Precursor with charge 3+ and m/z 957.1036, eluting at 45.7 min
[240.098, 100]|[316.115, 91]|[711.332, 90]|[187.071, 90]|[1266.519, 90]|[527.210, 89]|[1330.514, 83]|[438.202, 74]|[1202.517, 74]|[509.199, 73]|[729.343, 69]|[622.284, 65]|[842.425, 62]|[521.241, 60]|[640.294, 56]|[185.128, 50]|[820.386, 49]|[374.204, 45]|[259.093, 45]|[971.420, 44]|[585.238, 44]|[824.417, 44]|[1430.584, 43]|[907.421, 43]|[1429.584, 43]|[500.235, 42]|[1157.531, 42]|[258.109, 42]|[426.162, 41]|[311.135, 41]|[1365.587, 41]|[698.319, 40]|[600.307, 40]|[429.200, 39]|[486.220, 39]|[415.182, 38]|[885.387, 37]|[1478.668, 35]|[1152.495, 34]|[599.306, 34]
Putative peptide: EQADTIAIGEEVALVDDESGELM(ox)GSM(ox)K
Estimated confidence: 90%
Runners-up: -
PTMs: oxidation on M23 and oxidation on M26
Monoisotopic mass: 2868.2893 Da
Mass error: -0.1 ppm
Explained intensity: 80%
Organism: Chlorobaculum tepidum
Stretches of unproven order: E1-Q2, A3-A7, G9-E11, V12-L14, D16-E18, S19-E21, G24-K27
Peak annotations:
185.128: IA internal
187.071: AD internal
240.098: b2-H2O
258.109: b2
259.093: EE internal
311.135: b3-H2O
316.115: GEE internal
374.204: y4-CH4SO
415.182: GEEV internal
426.162: b4-H2O
429.200: IGEE internal
438.202: y4
521.241: y5-CH4SO
527.210: b5-H2O
585.238: y5
640.294: b6-H2O
698.319: y6
711.332: b7-H2O
729.343: b7
820.386: y8-CH4SO
824.417: b8-H2O
842.425: b8
907.421: y9-CH4SO
971.420: y9
1157.531: b11
1266.519: y12-CH4SO
1330.514: y12
1365.587: y13-CH4SO
1429.584: y13
1430.584: y13+i
1478.668: y14-CH4SO

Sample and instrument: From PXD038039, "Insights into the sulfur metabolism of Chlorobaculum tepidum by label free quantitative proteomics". The specimen is from Chlorobaculum tepidum TLS. Experimental condition: material: extracellular sulfur globules; time: 40 hours post incubation. Proteins were cut into peptides with trypsin. The experiment used HCD for fragmentation.